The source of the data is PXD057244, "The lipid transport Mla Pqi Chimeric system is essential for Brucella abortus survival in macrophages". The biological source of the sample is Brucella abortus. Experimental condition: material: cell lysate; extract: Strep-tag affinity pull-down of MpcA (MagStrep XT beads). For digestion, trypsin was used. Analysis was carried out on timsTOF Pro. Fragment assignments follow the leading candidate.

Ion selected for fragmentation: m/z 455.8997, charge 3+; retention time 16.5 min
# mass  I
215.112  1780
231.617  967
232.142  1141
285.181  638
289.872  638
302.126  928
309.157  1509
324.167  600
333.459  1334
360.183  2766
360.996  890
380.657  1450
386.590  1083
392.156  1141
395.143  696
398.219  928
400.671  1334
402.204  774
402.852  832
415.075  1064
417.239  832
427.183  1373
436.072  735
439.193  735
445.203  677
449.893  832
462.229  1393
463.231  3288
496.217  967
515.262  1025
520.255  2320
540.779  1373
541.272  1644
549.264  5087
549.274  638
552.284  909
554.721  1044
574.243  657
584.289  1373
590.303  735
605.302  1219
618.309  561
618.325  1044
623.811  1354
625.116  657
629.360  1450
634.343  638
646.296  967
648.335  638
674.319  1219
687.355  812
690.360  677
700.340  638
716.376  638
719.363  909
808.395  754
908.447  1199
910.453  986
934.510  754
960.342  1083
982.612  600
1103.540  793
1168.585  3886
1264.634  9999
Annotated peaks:
215.11 y2-NH3
231.62 y4 2+
232.14 y2
445.20 y4-NH3
449.89 precursor-H2O 3+
462.23 y4
520.26 internal SRFE
540.78 y9 2+
549.26 y5
584.29 y10 2+
623.81 y11-H2O 2+
648.34 y6
700.34 b6-H2O
716.38 internal PSRFEV
1264.63 y11
Possible identities:
#1 TPSRFEVSTEGR [0.99]
Elemental formula: C57H92N18O21
Calculated mass: 1364.6684 Da
Mass error: +6.5 ppm
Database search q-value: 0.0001
Protein: Glucokinase (glk, P0CB37)
Location: 326-337
Organism: Brucella abortus
Stretches of unproven order: R4-E6, T9-E10, G11-R12